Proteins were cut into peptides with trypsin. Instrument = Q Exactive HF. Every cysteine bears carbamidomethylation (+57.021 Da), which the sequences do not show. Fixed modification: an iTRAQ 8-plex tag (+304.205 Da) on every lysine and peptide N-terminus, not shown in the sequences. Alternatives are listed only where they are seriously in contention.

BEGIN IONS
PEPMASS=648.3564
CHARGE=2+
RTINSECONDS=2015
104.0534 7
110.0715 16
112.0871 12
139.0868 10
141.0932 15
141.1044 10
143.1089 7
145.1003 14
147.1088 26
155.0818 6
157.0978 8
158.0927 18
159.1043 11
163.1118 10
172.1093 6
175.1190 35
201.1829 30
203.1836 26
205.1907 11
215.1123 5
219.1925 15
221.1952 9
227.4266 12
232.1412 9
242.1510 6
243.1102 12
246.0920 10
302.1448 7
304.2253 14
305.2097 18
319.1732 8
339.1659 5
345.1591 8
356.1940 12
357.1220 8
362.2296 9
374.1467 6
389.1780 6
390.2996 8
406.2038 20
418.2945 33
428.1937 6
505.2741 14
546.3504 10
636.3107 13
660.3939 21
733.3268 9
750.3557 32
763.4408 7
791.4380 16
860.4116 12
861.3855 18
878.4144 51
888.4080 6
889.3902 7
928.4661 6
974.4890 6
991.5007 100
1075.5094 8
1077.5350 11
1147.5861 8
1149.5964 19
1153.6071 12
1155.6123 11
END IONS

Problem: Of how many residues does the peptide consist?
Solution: It contains 9 residues.

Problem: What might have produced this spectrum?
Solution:
1. IQNMVSSGR (confident)

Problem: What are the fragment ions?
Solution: {"104.05": "imm M", "112.09": "imm R-NH3", "158.09": "y(1)-NH3", "175.12": "y(1)", "215.11": "y(2)-NH3", "232.14": "y(2)", "302.14": "y(3)-NH3", "305.21": "cleaved tag", "319.17": "y(3)", "345.16": "int(NMV)", "374.15": "int(QNM)", "389.18": "y(4)-NH3", "390.30": "a(1)", "406.20": "y(4)", "418.29": "b(1)", "505.27": "y(5)", "546.35": "b(2)", "636.31": "y(6)", "660.39": "b(3)", "733.33": "y(7)-NH3", "750.36": "y(7)", "763.44": "a(4)", "791.44": "b(4)", "860.41": "y(8)-H2O", "861.39": "y(8)-NH3", "878.41": "y(8)"}

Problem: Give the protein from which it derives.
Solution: Monofunctional C1-tetrahydrofolate synthase, mitochondrial (MTHFD1L, A0A452G6W1), residues 324 to 332; it is shared, with other genes numbering 1.